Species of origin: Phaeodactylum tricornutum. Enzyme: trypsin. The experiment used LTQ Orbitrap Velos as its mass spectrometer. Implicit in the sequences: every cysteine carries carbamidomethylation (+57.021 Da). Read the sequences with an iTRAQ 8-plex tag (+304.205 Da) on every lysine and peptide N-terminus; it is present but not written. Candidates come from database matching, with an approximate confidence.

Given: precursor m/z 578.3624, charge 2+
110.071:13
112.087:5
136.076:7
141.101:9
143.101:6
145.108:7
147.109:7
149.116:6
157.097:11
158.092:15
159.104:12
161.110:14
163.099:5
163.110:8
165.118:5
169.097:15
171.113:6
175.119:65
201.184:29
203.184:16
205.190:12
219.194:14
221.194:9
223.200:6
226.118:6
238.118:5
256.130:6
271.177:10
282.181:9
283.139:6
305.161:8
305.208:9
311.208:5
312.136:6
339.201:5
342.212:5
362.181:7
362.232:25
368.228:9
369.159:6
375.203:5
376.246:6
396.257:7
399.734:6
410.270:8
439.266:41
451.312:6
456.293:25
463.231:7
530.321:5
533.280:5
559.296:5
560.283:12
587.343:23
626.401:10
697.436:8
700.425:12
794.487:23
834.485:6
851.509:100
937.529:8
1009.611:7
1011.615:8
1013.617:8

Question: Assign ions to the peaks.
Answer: 175.119 [y1]; 456.293 [y4]; 626.401 [y6]; 697.436 [y7]; 794.487 [y8]; 362.232 [b1]; 530.321 [b3]; 587.343 [b4]; 700.425 [b5]; 158.092 [y1-NH3]; 271.177 [y2-NH3]; 342.212 [y3-NH3]; 439.266 [y4-NH3]; 226.118 [PAG internal]; 282.181 [IPA internal]; 339.201 [PAGI internal]; 112.087 [immonium R-NH3]

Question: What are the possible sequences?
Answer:
#1 GPAGIPALR (confident, 99%)

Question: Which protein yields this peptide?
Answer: Methyltransferase (PTTT1_LOCUS54342, A0A8J9SJD4), residues 64 to 72; number of other genes with the same peptide: 1.

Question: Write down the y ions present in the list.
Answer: y1, y4, y6, y7 and y8.

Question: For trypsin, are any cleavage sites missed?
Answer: It has none.

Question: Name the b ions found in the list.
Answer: b1, b3, b4 and b5.